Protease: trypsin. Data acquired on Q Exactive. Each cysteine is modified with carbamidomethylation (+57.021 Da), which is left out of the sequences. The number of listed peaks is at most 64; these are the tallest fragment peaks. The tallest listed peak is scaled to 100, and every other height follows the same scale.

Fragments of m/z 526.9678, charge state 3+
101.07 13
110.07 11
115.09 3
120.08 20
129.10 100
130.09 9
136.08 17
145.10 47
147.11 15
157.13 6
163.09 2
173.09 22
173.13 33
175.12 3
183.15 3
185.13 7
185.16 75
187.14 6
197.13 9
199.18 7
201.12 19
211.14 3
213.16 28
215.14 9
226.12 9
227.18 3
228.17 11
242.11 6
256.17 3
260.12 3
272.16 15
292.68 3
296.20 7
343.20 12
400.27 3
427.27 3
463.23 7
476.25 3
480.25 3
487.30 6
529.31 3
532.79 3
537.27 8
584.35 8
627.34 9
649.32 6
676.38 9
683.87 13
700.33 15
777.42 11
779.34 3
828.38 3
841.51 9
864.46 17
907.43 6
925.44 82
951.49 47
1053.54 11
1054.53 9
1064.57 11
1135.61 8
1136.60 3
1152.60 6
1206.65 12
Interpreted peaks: 147.11 = y1+ +K; 480.25 = y4+ +FGE; 537.27 = y5+ +G; 700.33 = y6+ +Y; 828.38 = y7+ +Q; 925.44 = y8+ +P; 463.23 = y8++; 1053.54 = y9+ +K; 1152.60 = y10+ +V; 627.34 = y11++ +T; 683.87 = y12++ +L; 213.16 = b2+ +VL; 129.10 = y1-H2O+; 130.09 = y1-NH3+; 907.43 = y8-H2O+; 185.16 = a2+; 101.07 = immonium Q; 120.08 = immonium F; 136.08 = immonium Y
Hits:
#1 VLLTVKPQYGFGEK, 0.99
PTMs: none
Theoretical neutral mass: 1577.8817 Da
Error: -0.1 ppm
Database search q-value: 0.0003
Measured neutral mass: 1577.882 Da